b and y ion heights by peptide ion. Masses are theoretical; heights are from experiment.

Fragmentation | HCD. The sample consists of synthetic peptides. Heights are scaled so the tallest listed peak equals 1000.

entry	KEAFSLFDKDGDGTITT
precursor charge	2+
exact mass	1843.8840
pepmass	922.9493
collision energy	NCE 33
|| M/Z || Relative || Annotation ||
|| 221.113 || 1000 || y2 ||
|| 676.366 || 965 || b6 ||
|| 476.250 || 806 || b4 ||
|| 938.462 || 757 || b8 ||
|| 329.182 || 720 || b3 ||
|| 823.435 || 642 || b7 ||
|| 258.145 || 625 || b2 ||
|| 756.354 || 601 || b14++ ||
|| 563.282 || 443 || b5 ||
|| 677.320 || 407 || b12++ ||
|| 812.896 || 332 || b15++ ||
|| 907.437 || 252 || y9 ||
|| 1169.532 || 239 || y11 ||
|| 1022.464 || 227 || y10 ||
|| 120.066 || 218 || y1 ||
|| 591.295 || 208 || b10++ ||
|| 1181.584 || 204 || b10 ||
|| 1353.632 || 196 || b12 ||
|| 863.420 || 174 || b16++ ||
|| 1066.557 || 169 || b9 ||
|| 619.806 || 140 || b11++ ||
|| 705.830 || 114 || b13++ ||
|| 1369.648 || 112 || y13 ||
|| 1282.616 || 101 || y12 ||
|| 641.812 || 72 || y12++ ||
|| 334.197 || 66 || y3 ||
|| 1238.605 || 63 || b11 ||
|| 664.315 || 51 || y7 ||
|| 1511.701 || 44 || b14 ||

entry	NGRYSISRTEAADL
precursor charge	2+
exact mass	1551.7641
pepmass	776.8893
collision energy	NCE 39
|| M/Z || Relative || Annotation ||
|| 711.342 || 1000 || b13++ ||
|| 691.352 || 504 || b6 ||
|| 691.357 || 504 || y12++ ||
|| 1225.606 || 394 || y11 ||
|| 328.173 || 386 || b3 ||
|| 582.791 || 331 || b10++ ||
|| 862.427 || 312 || y8 ||
|| 1062.543 || 303 || y10 ||
|| 132.102 || 264 || y1 ||
|| 247.129 || 212 || y2 ||
|| 491.236 || 201 || b4 ||
|| 467.746 || 173 || b8++ ||
|| 172.072 || 135 || b2 ||

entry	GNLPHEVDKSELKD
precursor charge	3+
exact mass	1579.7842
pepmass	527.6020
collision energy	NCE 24
|| M/Z || Relative || Annotation ||
|| 648.825 || 1000 || y11++ ||
|| 172.072 || 284 || b2 ||
|| 705.367 || 157 || y12++ ||
|| 600.299 || 120 || y10++ ||
|| 285.156 || 109 || b3 ||
|| 134.045 || 81 || y1 ||
|| 519.267 || 59 || b5 ||
|| 591.298 || 54 || y5 ||
|| 603.791 || 47 || b11++ ||
|| 724.381 || 42 || b13++ ||
|| 375.224 || 33 || y3 ||
|| 660.333 || 31 || b12++ ||
|| 262.140 || 28 || y2 ||
|| 360.200 || 26 || y6++ ||
|| 1062.531 || 24 || y9 ||
|| 862.405 || 21 || b8 ||
|| 834.420 || 18 || y7 ||
|| 467.248 || 15 || y8++ ||
|| 531.769 || 15 || y9++ ||
|| 417.714 || 14 || y7++ ||
|| 296.153 || 11 || y5++ ||

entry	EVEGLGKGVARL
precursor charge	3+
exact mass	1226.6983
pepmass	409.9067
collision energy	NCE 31
|| M/Z || Relative || Annotation ||
|| 515.330 || 1000 || y5 ||
|| 700.446 || 420 || y7 ||
|| 435.780 || 347 || y9++ ||
|| 500.301 || 259 || y10++ ||
|| 350.727 || 244 || y7++ ||
|| 359.240 || 185 || y3 ||
|| 643.425 || 106 || y6 ||
|| 132.102 || 90 || y1 ||
|| 322.216 || 85 || y6++ ||
|| 407.269 || 68 || y8++ ||
|| 458.309 || 59 || y4 ||

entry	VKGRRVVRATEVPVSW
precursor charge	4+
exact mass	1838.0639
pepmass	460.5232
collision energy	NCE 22
|| M/Z || Relative || Annotation ||
|| 545.665 || 1000 || b15+++ ||
|| 516.655 || 936 || b14+++ ||
|| 205.097 || 275 || y1 ||
|| 483.632 || 270 || b13+++ ||
|| 292.129 || 249 || y2 ||
|| 451.281 || 106 || b12+++ ||
|| 676.418 || 45 || b12++ ||
|| 774.478 || 19 || b14++ ||
|| 418.258 || 14 || b11+++ ||
|| 626.883 || 3 || b11++ ||
|| 299.201 || 3 || b5++ ||
|| 488.250 || 2 || y4 ||
|| 587.319 || 1 || y5 ||